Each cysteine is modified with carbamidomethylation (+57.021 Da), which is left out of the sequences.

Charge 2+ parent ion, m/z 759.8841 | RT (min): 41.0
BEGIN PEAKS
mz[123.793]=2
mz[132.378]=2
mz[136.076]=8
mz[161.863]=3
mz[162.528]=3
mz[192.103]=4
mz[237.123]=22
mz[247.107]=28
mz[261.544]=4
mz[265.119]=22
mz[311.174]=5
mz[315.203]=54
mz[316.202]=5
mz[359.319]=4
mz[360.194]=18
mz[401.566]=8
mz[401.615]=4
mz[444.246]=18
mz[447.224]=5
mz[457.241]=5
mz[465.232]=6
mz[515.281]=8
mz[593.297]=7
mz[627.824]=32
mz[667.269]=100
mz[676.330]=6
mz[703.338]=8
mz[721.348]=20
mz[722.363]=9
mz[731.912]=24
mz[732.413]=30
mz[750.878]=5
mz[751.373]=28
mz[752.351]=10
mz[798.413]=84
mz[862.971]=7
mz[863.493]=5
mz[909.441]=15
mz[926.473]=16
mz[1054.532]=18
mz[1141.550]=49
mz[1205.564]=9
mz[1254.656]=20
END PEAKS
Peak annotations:
y3 315.203
y4 444.246
y5 515.281
y7 798.413
y8 926.473
y9 1054.532
y10 1141.550
y11 1254.656
y11++ 627.824
b2 265.119
b4 465.232
b5 593.297
b6 721.348
y8-NH3 909.441
b2-H2O 247.107
b3-H2O 360.194
b4-H2O 447.224
b6-H2O 703.338
a2 237.123
prec-H2O++ 750.878
prec-NH3++ 751.373
internal-LSQQ 457.241
imm Y 136.076
Putative IDs:
  YTLSQQPWAQ[Deamidated]PAK, 99%
Calculated monoisotopic mass: 1517.7514 Da
Explained intensity: 67%
Bonds covered: 8 of 12
Taxon: Homo sapiens
Measured neutral mass: 1517.754 Da

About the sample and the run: organism=Homo sapiens. Cleaved with trypsin. Precursors were fragmented using HCD.